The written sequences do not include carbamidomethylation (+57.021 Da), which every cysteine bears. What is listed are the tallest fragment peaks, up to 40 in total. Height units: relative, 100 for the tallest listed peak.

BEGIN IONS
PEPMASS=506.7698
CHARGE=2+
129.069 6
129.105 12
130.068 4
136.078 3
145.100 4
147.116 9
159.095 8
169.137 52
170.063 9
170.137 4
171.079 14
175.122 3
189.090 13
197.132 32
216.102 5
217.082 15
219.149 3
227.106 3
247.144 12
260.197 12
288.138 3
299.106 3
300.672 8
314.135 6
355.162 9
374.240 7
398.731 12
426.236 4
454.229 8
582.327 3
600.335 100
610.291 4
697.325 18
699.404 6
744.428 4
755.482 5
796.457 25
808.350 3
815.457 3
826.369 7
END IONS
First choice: TDPVPEGAVK, probable
Mods: none
Calculated monoisotopic mass: 1011.5237 Da
Precursor error: +1.4 ppm
Intensity explained: 46%
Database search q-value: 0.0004
Protein's organism: Burkholderia thailandensis
Observed mass: 1011.525 Da
Ion assignments: 374.240 y4; 600.335 y6; 300.672 y6^2; 699.404 y7; 796.457 y8; 398.731 y8^2; 217.082 b2; 314.135 b3; 582.327 y6-H2O; 189.090 a2; 355.162 internal PEGA; 454.229 internal PEGAV

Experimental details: The study's record names Homo sapiens and Burkholderia thailandensis. Click reaction with biotin-alkyne and streptavidin enrichment; short SDS-PAGE lane cut into 10 bands, in-gel trypsin digestion; nanoLC C18 coupled to Q Exactive, data-dependent top-15, label-free spectral counting. Recorded for this sample: extract: total lysate (input); fraction: gel band 10. Peptides were produced with trypsin as the protease. Instrument: Q Exactive.